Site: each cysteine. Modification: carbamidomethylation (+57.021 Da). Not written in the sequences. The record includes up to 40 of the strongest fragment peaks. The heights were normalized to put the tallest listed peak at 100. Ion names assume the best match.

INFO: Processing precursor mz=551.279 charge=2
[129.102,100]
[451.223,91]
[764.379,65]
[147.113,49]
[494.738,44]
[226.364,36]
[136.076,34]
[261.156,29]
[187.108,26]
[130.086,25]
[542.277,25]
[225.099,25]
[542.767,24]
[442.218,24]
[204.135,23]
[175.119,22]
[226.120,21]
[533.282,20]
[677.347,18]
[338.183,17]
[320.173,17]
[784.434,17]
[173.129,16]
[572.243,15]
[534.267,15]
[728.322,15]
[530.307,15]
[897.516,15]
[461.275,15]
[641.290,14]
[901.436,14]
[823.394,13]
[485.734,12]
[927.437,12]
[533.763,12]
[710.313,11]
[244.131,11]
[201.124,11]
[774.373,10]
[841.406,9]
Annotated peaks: 129.102: y1-18, 130.086: y1-17, 147.113: y1, 173.129: a2, 201.124: b2, 225.099: internal-SH, 244.131: y2-17, 261.156: y2, 320.173: b3-18, 338.183: b3, 442.218: y8-18^2, 451.223: y8^2, 461.275: y4, 485.734: y9-18^2, 494.738: y9^2, 542.277: precursor-18^2, 542.767: precursor-17^2, 641.290: b6, 677.347: y6, 710.313: b7-18, 728.322: b7, 764.379: y7, 823.394: b8-18, 841.406: b8, 901.436: y8
First choice: LSHSTDSLNK, 99%
Modifications: none
Formula: C45H76N14O18
Calculated mass: 1100.5462 Da
Matched intensity: 70%
Backbone bonds with an ion: 8 of 9
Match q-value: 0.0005
Protein: A-kinase anchor protein 13 (AKAP13, Q12802)
Residues: 1926-1935
Taxon: Homo sapiens
Precursor neutral mass: 1100.543 Da
Specificity: one end was not made by the enzyme
Stretches of unproven order: T5-D6

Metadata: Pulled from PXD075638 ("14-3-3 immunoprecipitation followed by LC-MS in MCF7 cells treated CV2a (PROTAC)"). Organism of origin: Homo sapiens. Experimental condition: strain: MCF7; material: cells; extract: pan-14-3-3 immunoprecipitation. Cleaved with trypsin. Spectra from Orbitrap Exploris 480, fragmentation method HCD.